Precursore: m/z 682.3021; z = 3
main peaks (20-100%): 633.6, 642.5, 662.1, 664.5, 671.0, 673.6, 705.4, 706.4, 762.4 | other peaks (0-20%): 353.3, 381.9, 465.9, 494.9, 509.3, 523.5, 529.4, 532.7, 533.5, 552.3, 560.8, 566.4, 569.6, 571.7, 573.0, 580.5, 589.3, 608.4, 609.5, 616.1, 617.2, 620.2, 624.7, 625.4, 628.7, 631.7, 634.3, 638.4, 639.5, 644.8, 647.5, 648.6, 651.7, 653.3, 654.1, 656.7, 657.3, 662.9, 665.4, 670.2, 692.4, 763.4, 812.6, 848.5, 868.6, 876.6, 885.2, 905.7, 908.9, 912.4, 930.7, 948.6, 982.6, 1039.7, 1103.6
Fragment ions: none made
Suggested sequence: unassigned
Precursor neutral mass: 2043.884 Da

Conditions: The sample was sourced from Staphylococcus aureus subsp. aureus str. Newman. Sample conditions: strain: Newman; material: cells; medium: chemically defined medium without methionine; treatment: methionine addition after methionine deprivation; dose: 10 mM methionine; time: 240 min after methionine addition; method: Orbitrap Elite, label-free. Proteins were digested with trypsin. The fragmentation method was CID. Fragment tolerance: 0.5 m/z.